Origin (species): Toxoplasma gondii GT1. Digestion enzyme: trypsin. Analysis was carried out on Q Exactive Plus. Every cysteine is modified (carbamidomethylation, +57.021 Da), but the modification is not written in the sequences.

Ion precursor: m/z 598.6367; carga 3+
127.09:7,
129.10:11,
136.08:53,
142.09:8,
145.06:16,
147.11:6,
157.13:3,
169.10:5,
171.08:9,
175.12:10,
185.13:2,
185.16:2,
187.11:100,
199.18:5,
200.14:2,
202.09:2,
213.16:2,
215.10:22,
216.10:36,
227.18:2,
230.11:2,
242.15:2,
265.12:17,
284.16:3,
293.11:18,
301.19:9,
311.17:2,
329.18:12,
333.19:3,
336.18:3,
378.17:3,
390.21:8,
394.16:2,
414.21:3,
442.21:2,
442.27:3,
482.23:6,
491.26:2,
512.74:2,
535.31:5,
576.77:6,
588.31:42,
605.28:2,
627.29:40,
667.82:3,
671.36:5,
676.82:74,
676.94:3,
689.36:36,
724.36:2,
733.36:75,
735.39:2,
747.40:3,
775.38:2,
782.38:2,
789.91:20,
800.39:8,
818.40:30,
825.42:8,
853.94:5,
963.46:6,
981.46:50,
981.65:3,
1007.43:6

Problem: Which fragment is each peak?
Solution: y1 at 175.12; y4 at 535.31; y6 at 735.39; y8^2 at 512.74; y9^2 at 576.77; y10^2 at 627.29; y11^2 at 676.82; y12^2 at 733.36; y13^2 at 789.91; y14^2 at 825.42; y15^2 at 853.94; b2 at 145.06; b3 at 216.10; b4 at 329.18; b5 at 442.27; y8-NH3 at 1007.43; y11-H2O^2 at 667.82; y12-H2O^2 at 724.36; b4-H2O at 311.17; a4 at 301.19; internal GAL at 242.15

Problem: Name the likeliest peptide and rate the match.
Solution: SGALLVTQCEAEGFRR, very strong